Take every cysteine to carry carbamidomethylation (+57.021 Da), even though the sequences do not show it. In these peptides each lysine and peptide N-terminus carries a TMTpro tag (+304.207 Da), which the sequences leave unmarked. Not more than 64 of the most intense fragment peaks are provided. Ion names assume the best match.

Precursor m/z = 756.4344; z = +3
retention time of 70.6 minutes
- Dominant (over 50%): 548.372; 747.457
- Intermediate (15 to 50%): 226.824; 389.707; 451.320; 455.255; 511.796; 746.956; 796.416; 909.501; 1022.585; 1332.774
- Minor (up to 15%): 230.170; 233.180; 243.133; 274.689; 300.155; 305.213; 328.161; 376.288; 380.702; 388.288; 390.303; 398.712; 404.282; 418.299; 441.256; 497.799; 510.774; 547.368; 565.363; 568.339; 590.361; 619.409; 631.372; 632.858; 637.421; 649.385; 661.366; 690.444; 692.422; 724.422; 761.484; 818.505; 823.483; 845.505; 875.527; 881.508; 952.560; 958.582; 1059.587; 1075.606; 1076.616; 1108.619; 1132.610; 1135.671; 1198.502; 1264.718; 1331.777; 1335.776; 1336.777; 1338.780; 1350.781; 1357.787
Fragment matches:
ion	m/z
y1	451.32
y2	548.37
y2++	274.69
y3	619.41
y4	690.44
y5	761.48
y6	818.51
y7	875.53
b1	404.28
b4	649.39
b5	796.42
b6	909.50
b7	1022.59
b8	1135.67
b9	1264.72
b4-H2O	631.37
b6-CH4SO	845.51
b7-CH4SO	958.58
a1	376.29
a6	881.51
internal LEG	300.16
cleaved tag	305.21
Candidate sequences: {"VGSTM[Oxidation]IILEGAGGAAAPK": 0.99}
Modified residues: oxidation on M5; Theoretical neutral mass: 2266.2852 Da; Matched intensity: 39%; Backbone bonds with an ion: 14 of 17; From protein: Dihydrolipoamide acetyltransferase component of pyruvate dehydrogenase complex (pdhC, Q6MPR6); Position in protein: 186-203; Measured neutral mass: 2266.281 Da; Order taken from the database: G2-T4, G10-A11

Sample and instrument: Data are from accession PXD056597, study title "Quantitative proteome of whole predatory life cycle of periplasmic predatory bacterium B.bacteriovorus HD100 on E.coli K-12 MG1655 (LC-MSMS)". Organism(s): Bdellovibrio bacteriovorus HD100. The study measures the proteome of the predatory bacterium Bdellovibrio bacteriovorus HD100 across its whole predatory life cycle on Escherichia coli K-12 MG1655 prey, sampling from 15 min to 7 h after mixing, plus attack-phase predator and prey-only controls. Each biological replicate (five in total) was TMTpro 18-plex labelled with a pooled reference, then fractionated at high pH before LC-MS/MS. Sample details: strain: HD100 and K-12 MG1655; material: cell pellet; genotype: wild type; medium: Ca/HEPES buffer. Cleaved with trypsin. MS used: Orbitrap Fusion Lumos.